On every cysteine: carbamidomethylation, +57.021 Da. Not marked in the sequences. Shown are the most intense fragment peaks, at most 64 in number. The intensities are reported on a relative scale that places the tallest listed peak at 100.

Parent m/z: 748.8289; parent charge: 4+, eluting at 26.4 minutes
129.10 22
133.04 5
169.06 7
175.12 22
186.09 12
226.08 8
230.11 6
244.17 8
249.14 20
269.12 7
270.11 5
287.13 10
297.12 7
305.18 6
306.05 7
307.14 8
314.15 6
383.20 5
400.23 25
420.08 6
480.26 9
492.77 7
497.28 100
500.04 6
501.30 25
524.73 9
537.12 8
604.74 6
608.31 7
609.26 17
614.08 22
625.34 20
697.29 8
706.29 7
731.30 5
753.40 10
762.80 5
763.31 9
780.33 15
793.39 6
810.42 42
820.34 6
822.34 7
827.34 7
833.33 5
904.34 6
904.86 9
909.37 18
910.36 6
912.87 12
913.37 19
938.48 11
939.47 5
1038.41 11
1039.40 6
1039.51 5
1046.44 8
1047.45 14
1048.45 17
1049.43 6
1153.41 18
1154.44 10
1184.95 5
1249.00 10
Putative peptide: [-17.0265]-QPREDGNEEDKENQGDETQGQQPPQR (confidence 0.99)
Calculated mass: 2991.2827 Da
Explained intensity: 56%
Bond coverage: 13 of 25
Protein: Y-box-binding protein 1 (YBX1, P67809)
Organism: Homo sapiens
Observed mass: 2991.286 Da
Residues the ladder does not order: Q1-D5, G6-N7, D10-N13, Q14-D16, E17-T18, P24-Q25
Matched peaks: y1 175.12, int QG 186.09, int TQ 230.11, y4++ 249.14, int TQG-H2O 269.12, int TQG 287.13, int QGQ 314.15, y3-NH3 383.20, y3 400.23, y4-NH3 480.26, y4 497.28, y5-NH3 608.31, b5 609.26, y5 625.34, y6 753.40, b13++ 762.80, b13++ isotope 763.31, b7 780.33, y7-NH3 793.39, y7 810.42, b8 909.37, b16++ 912.87, b16++ isotope 913.37, y8 938.48, b9 1038.41

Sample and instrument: Organism of origin: Homo sapiens. Sample details: clinical group: histologically normal; time: fetal; material: liver; extract: basic reversed-phase peptide fractionation; method: basic reversed-phase fractionation, LTQ Orbitrap Elite; fraction: 22. Protein digestion was performed with trypsin. Note that fragmentation was by HCD.